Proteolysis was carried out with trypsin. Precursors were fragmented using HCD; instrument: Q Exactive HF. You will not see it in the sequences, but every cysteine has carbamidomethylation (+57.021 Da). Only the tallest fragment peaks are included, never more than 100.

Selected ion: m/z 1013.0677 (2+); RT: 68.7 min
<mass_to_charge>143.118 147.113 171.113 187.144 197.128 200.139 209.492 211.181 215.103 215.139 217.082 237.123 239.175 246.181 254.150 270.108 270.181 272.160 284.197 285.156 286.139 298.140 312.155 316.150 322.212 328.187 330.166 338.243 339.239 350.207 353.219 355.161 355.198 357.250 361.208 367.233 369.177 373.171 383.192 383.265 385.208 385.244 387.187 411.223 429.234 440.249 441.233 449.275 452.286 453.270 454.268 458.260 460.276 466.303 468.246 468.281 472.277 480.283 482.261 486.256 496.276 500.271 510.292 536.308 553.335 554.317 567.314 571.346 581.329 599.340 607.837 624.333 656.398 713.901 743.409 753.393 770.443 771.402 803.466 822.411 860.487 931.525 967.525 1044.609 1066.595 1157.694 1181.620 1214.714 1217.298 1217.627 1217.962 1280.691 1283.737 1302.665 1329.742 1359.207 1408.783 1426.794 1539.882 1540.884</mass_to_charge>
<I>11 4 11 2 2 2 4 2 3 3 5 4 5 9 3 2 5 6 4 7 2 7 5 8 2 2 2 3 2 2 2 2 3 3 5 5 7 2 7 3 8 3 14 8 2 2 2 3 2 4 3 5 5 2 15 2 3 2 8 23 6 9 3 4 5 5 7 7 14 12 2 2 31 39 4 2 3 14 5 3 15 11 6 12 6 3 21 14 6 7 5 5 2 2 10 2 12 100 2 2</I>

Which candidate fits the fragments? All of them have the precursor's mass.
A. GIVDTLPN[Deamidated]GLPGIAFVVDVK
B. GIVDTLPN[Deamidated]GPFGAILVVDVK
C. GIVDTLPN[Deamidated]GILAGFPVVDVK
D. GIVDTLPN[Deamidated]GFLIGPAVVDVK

The peptide is GIVDTLPN[Deamidated]GILAGFPVVDVK (C).

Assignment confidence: 99%
Ions assigned:
y(1)	147.11
y(2)	246.18
y(3)	361.21
y(4)	460.28
y(6)	656.40
y(7)	803.47
y(8)	860.49
y(9)	931.53
y(10)	1044.61
y(11)	1157.69
y(12)	1214.71
y(13)	1329.74
y(14)	1426.79
y(14)++	713.90
y(15)	1539.88
y(15)++	770.44
b(2)	171.11
b(3)	270.18
b(4)	385.21
b(5)	486.26
b(6)	599.34
y(14)-H2O	1408.78
b(5)-H2O	468.25
b(6)-H2O	581.33
a(2)	143.12
a(5)	458.26
a(6)	571.35
internal-TL-CO	187.14
internal-PV	197.13
internal-VD	215.10
internal-TL	215.14
internal-DT	217.08
internal-PN[Deamidated]G	270.11
internal-GIL	284.20
internal-N[Deamidated]GI	286.14
internal-VDT-H2O	298.14
internal-DTL-H2O	312.16
internal-VDT	316.15
internal-IVD	328.19
internal-DTL	330.17
internal-LPN[Deamidated]G	383.19
internal-PVVD	411.22
internal-IVDT	429.23
internal-PN[Deamidated]GIL	496.28
internal-PVVDV	510.29
internal-PN[Deamidated]GILA	567.31
y(15) isotope	1540.88